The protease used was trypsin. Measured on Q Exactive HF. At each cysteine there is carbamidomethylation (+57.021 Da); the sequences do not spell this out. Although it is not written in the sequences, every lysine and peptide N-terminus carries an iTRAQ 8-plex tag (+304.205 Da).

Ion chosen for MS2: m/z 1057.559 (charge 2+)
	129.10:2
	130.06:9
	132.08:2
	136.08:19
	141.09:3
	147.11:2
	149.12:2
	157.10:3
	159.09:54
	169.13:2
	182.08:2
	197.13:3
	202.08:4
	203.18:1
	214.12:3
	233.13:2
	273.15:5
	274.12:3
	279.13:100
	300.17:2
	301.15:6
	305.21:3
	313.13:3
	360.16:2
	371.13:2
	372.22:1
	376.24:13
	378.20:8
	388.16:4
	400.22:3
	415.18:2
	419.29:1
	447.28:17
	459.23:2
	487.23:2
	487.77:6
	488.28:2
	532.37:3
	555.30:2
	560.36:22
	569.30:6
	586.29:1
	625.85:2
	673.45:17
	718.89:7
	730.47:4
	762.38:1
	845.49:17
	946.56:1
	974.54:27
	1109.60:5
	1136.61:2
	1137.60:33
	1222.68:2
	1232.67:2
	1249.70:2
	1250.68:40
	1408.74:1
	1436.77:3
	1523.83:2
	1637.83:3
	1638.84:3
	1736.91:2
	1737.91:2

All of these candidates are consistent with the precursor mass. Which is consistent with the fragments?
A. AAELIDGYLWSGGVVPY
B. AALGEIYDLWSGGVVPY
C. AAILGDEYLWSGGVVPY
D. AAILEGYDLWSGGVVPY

Final answer: C, AAILGDEYLWSGGVVPY. Matches among the b and y ions: 11 for A, 11 for B, 14 for C and 12 for D.

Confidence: 99%
Labelled peaks: 129.10 is internal GV-CO | 136.08 is imm Y | 157.10 is internal GV | 159.09 is imm W | 169.13 is internal VP-CO | 182.08 is y1 | 197.13 is internal VP | 202.08 is internal SGG | 214.12 is internal GGV | 274.12 is internal WS | 279.13 is y2 | 300.17 is internal LW | 301.15 is internal SGGV | 376.24 is b1 | 378.20 is y3 | 388.16 is internal WSGG | 415.18 is internal LGDE | 419.29 is a2 | 447.28 is b2 | 532.37 is a3 | 560.36 is b3 | 673.45 is b4 | 730.47 is b5 | 845.49 is b6 | 974.54 is b7 | 1109.60 is a8 | 1137.60 is b8 | 1222.68 is a9 | 1232.67 is b9-H2O | 1250.68 is b9 | 1436.77 is b10 | 1637.83 is b13 | 1638.84 is b13 isotope | 1736.91 is b14 | 1737.91 is b14 isotope